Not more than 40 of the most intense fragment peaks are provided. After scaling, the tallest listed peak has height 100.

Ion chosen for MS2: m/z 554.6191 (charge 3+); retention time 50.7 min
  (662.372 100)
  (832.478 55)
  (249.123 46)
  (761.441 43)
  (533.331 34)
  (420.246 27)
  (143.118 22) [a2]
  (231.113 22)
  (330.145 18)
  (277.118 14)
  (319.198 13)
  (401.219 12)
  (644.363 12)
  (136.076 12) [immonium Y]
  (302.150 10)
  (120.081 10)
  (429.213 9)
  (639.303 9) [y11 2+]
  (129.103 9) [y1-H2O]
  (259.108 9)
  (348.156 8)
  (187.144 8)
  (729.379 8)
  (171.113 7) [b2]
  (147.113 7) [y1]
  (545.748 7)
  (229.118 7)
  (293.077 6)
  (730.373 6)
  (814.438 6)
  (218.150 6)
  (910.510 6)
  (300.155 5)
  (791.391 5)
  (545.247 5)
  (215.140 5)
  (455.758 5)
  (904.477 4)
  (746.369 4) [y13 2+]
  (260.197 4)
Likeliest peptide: GITIATAHVEYETEK - 0.60
Precursor neutral mass: 1660.835 Da
Likely co-fragmented peptide: EFAVEITTAK, 2+, precursor 554.80. Ions: y2 218.15, b2 277.12, y3 319.20, b3 348.16, y4 420.25, y5 533.33, y6 662.37, y7 761.44, y8 832.48

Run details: Taxon: Moorella thermoacetica ATCC 39073. Sample details: strain: ATCC 39073. Proteolytic enzyme: trypsin. Instrument and fragmentation method: Orbitrap Fusion Lumos, HCD.